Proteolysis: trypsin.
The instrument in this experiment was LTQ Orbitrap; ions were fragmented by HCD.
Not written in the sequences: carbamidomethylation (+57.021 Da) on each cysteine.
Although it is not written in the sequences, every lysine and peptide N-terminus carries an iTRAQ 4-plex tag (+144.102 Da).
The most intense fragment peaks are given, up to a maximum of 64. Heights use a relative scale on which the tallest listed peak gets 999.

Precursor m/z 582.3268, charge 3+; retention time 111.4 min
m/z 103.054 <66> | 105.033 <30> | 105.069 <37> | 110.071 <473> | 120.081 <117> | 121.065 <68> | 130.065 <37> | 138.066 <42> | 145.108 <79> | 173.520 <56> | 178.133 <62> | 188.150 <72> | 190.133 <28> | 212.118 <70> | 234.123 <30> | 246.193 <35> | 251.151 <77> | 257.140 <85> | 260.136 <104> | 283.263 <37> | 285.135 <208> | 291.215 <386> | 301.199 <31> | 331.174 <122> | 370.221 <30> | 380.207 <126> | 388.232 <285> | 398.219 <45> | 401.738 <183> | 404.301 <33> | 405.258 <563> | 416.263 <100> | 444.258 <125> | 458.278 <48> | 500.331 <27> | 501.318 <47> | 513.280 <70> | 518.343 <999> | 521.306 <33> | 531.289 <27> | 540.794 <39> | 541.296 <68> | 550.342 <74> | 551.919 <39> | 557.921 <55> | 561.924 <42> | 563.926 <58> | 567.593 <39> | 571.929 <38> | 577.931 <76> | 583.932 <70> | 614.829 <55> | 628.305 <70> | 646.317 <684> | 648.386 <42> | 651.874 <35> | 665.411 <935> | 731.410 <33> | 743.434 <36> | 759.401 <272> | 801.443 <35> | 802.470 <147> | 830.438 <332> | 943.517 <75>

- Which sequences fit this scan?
  DALSDLALHFLNK, probability 99%

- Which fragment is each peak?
  * 110.071 = imm. H
* 120.081 = imm. F
* 145.108 = whole tag
* 251.151 = LH internal
* 257.140 = HF-CO internal
* 260.136 = b1
* 285.135 = HF internal
* 291.215 = y1
* 331.174 = b2
* 388.232 = y2-NH3
* 398.219 = LHF internal
* 401.738 = y5 2+
* 405.258 = y2
* 416.263 = a3
* 444.258 = b3
* 458.278 = y6 2+
* 500.331 = y3-H2O
* 501.318 = y3-NH3
* 513.280 = b4-H2O
* 518.343 = y3
* 531.289 = b4
* 540.794 = b9 2+
* 550.342 = y8 2+
* 628.305 = b5-H2O
* 646.317 = b5
* 648.386 = y4-NH3
* 665.411 = y4
* 731.410 = a6
* 743.434 = y12 2+
* 759.401 = b6
* 802.470 = y5
* 830.438 = b7
* 943.517 = b8